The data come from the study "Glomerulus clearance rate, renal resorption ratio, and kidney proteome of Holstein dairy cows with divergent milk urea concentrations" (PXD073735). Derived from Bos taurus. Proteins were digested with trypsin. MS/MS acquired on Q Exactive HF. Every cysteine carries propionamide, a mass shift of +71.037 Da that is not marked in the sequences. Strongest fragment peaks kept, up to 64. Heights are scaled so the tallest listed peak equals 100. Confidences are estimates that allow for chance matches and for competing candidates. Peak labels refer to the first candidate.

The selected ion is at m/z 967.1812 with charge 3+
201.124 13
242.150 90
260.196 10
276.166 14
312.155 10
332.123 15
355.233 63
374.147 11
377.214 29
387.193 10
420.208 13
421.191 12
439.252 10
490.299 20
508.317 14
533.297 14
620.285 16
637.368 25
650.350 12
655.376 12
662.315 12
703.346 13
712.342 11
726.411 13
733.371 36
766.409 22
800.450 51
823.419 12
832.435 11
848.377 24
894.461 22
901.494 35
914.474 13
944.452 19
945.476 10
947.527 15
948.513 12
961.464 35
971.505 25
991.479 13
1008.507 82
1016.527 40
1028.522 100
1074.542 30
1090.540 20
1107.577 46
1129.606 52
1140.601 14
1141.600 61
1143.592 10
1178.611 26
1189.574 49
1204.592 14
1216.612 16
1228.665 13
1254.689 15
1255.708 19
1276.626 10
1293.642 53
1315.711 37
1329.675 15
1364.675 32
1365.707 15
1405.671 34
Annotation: 260.196 y2; 508.317 y4; 655.376 y5; 726.411 y6; 914.474 y8; 971.505 y9; 1028.522 y10; 1141.600 y11; 1254.689 y12; 1216.612 y22^2+; 1329.675 y24^2+; 242.150 b2; 355.233 b3; 1255.708 b11; 823.419 b14^2+; 490.299 y4-18; 637.368 y5-18
Peptide: IQLISNMLDKVNEM[+15.9949]IIGGGMAFTFLK (0.80) / IQLISNM[+15.9949]LDKVNEMIIGGGMAFTFLK (0.10)
These differ only in where the modification sits.
Precursor neutral mass: 2898.522 Da